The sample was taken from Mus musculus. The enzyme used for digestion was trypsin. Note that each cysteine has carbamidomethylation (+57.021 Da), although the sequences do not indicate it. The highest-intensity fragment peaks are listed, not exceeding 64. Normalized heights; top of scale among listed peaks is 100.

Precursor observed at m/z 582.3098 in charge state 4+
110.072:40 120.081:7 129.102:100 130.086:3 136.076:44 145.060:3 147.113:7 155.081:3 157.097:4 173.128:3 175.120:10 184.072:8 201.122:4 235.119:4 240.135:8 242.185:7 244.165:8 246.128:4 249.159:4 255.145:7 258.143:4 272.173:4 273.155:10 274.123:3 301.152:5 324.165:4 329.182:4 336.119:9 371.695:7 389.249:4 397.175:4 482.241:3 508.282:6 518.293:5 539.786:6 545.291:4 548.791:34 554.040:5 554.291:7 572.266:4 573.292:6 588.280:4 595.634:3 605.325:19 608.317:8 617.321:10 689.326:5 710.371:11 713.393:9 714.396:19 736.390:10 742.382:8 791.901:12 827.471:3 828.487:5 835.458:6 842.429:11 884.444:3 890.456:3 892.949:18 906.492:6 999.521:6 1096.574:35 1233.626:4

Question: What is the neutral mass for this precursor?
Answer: A neutral mass of 2325.210 Da follows from (m/z − 1.00728) × 4.

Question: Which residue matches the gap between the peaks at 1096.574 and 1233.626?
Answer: Peak-to-peak difference 137.052; matches histidine (H), residue mass 137.059.

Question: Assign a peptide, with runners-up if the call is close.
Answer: LKGSGVTTYSVHPGTVHSELTR
Confidence: confident

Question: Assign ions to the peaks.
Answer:
175.12 y1
389.25 y3
518.29 y4
605.33 y5
742.38 y6
371.70 y6 2+
999.52 y9
1096.57 y10
548.79 y10 2+
1233.63 y11
617.32 y11 2+
710.37 y13 2+
791.90 y14 2+
842.43 y15 2+
892.95 y16 2+
595.63 y16 3+
554.04 y21 4+
242.19 b2
539.79 y10-H2O 2+
608.32 y11-H2O 2+
884.44 y16-NH3 2+
890.46 b9-NH3
129.10 internal GV-CO
145.06 internal GS
155.08 internal PG
157.10 internal GV
173.13 internal VT-CO
201.12 internal VT
235.12 internal HP
240.14 internal GVT-H2O
255.15 internal KGS-H2O
258.14 internal GVT
273.16 internal KGS
301.15 internal GSGV
324.17 internal SVH
110.07 immonium H
136.08 immonium Y
554.29 y21 4+ iso1